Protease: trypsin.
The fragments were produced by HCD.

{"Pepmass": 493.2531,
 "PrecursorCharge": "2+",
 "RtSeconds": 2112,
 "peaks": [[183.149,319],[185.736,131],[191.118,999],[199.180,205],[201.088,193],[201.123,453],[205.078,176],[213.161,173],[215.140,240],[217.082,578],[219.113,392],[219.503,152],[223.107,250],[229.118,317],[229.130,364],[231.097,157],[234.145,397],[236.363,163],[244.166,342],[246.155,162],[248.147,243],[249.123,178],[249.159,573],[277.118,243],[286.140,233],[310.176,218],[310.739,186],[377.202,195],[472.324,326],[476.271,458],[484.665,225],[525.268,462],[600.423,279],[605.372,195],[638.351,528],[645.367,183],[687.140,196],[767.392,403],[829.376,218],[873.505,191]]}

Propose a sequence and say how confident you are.
AFEIAGYSK 0.99

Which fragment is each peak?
{"a2": 191.118, "b2": 219.113, "y2": 234.145, "y5": 525.268, "y6": 638.351, "y7": 767.392}